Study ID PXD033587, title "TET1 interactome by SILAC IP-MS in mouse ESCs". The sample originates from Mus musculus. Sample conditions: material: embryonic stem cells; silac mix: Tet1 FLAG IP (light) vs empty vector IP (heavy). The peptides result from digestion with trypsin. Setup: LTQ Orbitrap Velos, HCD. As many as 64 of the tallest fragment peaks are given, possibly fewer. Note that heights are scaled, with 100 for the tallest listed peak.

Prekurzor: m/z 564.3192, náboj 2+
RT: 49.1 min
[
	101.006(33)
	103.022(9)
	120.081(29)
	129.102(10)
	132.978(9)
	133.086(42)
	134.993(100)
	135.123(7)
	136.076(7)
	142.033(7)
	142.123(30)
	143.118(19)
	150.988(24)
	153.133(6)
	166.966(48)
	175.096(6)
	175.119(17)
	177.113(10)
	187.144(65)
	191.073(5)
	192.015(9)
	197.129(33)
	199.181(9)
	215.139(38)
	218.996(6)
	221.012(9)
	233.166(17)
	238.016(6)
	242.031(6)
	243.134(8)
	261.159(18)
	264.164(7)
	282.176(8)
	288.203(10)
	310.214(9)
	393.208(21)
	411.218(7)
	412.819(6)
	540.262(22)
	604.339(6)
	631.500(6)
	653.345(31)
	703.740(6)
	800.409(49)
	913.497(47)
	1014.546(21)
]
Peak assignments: a2 (187.144) | y6 (800.409) | y7 (913.497) | b2 (215.139) | b2-H2O (197.129) | y5 (653.345) | imm. F (120.081) | y4 (540.262) | y8 (1014.546) | y3-H2O (393.208) | LF internal (261.159) | LF-CO internal (233.166) | b3-H2O (310.214) | LE internal (243.134) | y2 (282.176) | y3 (411.218) | y2-H2O (264.164) | y1-H2O (135.123) | y1 (153.133)
Top hit: ITLFLEEEK[Label:13C(6)]
Confidence: 99%
Modifications: a heavy SILAC label on K9
Calculated monoisotopic mass: 1126.6217 Da
Mass error: +1.9 ppm
Share of listed intensity explained: 49%
Bonds covered: 8 of 8
Source protein: Anillin (Anln, Q8K298)
Organism: Mus musculus
Neutral mass: 1126.624 Da
Order taken from the database: none